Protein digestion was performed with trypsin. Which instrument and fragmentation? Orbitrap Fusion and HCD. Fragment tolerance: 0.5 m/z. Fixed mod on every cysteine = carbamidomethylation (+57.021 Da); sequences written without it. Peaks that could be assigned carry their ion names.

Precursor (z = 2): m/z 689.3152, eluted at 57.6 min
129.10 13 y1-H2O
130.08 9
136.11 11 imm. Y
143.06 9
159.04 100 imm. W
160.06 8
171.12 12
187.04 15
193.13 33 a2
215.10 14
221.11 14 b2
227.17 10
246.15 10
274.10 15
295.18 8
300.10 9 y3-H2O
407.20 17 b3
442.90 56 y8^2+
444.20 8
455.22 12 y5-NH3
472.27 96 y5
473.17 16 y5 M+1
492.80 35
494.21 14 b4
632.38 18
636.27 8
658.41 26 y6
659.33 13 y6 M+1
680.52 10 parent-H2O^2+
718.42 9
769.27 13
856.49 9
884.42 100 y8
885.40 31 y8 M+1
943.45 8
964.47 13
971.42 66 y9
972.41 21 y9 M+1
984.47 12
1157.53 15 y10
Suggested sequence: GYWSPEWPGGNK
Match confidence: 90%
PTMs: none; Chemical formula: C65H84N16O18; Monoisotopic mass: 1376.6149 Da; Precursor mass error: +0.7 ppm; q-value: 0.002; Neutral mass: 1376.616 Da; Order taken from the database: G1-Y2, P5-E6, P8-K12